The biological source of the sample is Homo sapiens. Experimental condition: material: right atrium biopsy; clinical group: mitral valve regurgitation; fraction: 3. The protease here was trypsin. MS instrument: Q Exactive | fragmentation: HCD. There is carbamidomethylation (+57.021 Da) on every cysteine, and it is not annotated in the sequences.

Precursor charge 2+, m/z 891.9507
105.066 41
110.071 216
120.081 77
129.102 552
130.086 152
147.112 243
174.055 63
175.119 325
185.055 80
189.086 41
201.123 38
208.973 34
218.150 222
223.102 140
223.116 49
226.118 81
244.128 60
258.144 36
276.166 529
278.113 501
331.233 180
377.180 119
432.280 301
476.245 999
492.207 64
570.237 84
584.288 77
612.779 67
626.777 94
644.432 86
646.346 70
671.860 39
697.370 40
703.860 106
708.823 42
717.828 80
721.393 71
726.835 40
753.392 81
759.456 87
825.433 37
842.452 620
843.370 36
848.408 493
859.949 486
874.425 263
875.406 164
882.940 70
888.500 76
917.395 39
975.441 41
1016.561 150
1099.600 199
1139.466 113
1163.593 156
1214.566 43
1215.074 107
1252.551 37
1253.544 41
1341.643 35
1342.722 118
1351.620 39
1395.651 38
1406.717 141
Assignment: SW(kyn)VDKM(ox)QEDLVTLAK [high, 90%]
PTMs: oxidation to kynurenine on W2 and oxidation on M6
Chemical formula: C77H127N19O27S
Mass error: -0.1 ppm
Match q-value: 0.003
Taxon: Homo sapiens
Neutral mass: 1781.887 Da
Annotation: y1 at 147.112; y2 at 218.150; y3 at 331.233; y4 at 432.280; y6 at 644.432; y7 at 759.456; y8 at 888.500; y9 at 1016.561; y10 at 1163.593; y11²⁺ at 646.346; y12 at 1406.717; y12²⁺ at 703.860; y13²⁺ at 753.392; b2 at 278.113; b3 at 377.180; b4 at 492.207; b9 at 1139.466; b9²⁺ at 570.237; b10 at 1252.551; b10²⁺ at 626.777; b11 at 1351.620; b12²⁺ at 726.835; y1-H2O at 129.102; y1-NH3 at 130.086; y2-NH3 at 201.123; y10-CH4SO at 1099.600; y12-CH4SO at 1342.722; y12-CH4SO²⁺ at 671.860; y13-CH4SO²⁺ at 721.393; b12-H2O²⁺ at 717.828; prec-CH4SO²⁺ at 859.949; prec-H2O²⁺ at 882.940; b10 13C at 1253.544